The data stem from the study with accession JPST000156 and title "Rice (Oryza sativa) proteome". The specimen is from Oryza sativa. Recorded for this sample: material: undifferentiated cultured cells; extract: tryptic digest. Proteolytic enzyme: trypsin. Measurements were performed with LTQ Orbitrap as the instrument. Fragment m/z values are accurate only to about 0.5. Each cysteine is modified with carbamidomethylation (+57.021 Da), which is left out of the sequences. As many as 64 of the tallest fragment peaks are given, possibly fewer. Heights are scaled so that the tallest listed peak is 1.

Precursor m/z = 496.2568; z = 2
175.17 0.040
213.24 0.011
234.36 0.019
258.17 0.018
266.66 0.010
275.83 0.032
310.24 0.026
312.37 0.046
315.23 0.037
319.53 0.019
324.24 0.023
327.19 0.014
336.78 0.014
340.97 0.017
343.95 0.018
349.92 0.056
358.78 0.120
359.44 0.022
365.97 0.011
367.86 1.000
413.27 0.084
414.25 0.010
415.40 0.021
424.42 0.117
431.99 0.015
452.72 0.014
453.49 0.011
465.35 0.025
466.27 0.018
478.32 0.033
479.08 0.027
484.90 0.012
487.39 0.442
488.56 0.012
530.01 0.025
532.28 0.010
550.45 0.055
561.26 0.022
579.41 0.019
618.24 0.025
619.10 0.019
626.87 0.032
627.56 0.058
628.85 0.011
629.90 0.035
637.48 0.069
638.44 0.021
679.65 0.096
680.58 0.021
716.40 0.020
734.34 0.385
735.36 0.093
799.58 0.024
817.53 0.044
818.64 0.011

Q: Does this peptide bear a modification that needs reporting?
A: None.

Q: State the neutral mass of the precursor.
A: The expression (m/z − 1.00728) × 2 evaluates to 990.499 Da.

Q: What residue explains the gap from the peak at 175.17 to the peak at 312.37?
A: The gap amounts to 137.20; the matching residue is histidine (H) at residue mass 137.06.

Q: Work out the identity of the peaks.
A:
175.17 y_1
312.37 y_2
413.27 y_3
550.45 y_4
275.83 y_4^2
637.48 y_5
734.34 y_6
367.86 y_6^2
817.53 b_8
358.78 y_6-18^2
561.26 b_6-18
799.58 b_8-18
424.42 b_5-18 or y_7^2
487.39 precursor-18^2
414.25 y_3 13C
638.44 y_5 13C
735.36 y_6 13C
818.64 b_8 13C

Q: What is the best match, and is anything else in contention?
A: SGLPSHTHR [secure, 99%]

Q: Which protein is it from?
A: Carbohydrate-binding-like fold (OsJ_01438, A2ZS73), residues 1094 to 1102 (other genes whose proteins hold it: 1).

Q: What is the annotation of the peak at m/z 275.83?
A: The peak at m/z 275.83 belongs to y_4^2, i.e. the last 4 residues (HTHR), charge 2+.